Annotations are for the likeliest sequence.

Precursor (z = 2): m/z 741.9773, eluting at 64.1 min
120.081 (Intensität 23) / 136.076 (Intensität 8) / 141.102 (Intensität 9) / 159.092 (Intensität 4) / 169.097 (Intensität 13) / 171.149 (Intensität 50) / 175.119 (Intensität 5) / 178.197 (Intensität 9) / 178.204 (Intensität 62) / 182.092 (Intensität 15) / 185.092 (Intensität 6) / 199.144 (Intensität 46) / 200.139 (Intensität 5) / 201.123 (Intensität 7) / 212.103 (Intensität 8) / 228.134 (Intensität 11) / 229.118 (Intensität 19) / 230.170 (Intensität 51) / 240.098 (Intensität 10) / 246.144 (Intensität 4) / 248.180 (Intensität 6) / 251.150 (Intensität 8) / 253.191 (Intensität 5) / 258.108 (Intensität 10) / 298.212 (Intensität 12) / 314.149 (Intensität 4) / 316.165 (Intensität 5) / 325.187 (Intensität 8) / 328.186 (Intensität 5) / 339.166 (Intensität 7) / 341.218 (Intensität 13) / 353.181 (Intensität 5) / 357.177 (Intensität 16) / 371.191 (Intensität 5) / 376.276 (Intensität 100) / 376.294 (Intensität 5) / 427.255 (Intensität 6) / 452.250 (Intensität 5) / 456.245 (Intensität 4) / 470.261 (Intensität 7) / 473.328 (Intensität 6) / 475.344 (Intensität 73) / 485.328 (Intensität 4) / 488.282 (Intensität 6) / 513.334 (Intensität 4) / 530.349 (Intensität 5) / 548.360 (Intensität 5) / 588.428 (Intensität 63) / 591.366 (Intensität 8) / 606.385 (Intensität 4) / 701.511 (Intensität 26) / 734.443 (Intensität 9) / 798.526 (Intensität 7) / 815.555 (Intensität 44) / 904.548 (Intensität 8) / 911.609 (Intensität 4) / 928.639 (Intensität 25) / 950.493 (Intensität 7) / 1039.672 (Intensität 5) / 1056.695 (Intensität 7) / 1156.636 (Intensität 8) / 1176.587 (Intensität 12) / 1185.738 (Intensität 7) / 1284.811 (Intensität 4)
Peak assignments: 376.276 [y(1) +K[+229.1629]]; 475.344 [y(2) +V]; 588.428 [y(3) +L]; 701.511 [y(4) +L]; 815.555 [y(5) +N]; 928.639 [y(6) +L]; 1056.695 [y(7) +Q]; 1185.738 [y(8) +E]; 1284.811 [y(9) +V]; 199.144 [b(2) +VV]; 298.212 [b(3) +V]; 427.255 [b(4) +E]; 798.526 [y(5)-NH3]; 911.609 [y(6)-NH3]; 1039.672 [y(7)-NH3]; 171.149 [a(2)]; 200.139 [internal LN-CO]; 201.123 [internal VE-CO]; 228.134 [internal LN]; 229.118 [internal VE]; 240.098 [internal EQ-H2O]; 258.108 [internal EQ]; 328.186 [internal VVE]; 339.166 [internal VEQ-H2O]; 341.218 [internal LNL]; 353.181 [internal EQL-H2O]; 357.177 [internal VEQ]; 371.191 [internal EQL]; 456.245 [internal VVEQ]; 470.261 [internal VEQL]; 230.170 [cleaved tag]
Assignment: VVVEQLNLLVK[+229.1629], probability 99%
Molecular formula: C66[13C]4H124N15[15N]O18
Precursor error: +1.1 ppm
Intensity explained: 68%
Backbone bonds with an ion: 9 of 10
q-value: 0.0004
Protein match: Mannose-6-phosphate isomerase (Mpi, Q924M7)
Protein positions: 208-218
Precursor neutral mass: 1481.940 Da

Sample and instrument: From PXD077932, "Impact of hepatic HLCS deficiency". Taxon: Mus musculus. Experimental condition: run type: fraction series; material: liver; genotype: Hlcs floxed; time: 24 h fasted; tmt mix: eGFP-injected control and iCre-injected Hlcs liver knockout; fraction: 7. Enzyme used for proteolysis: trypsin. The instrument was Orbitrap Fusion Lumos, and the fragmentation method was HCD.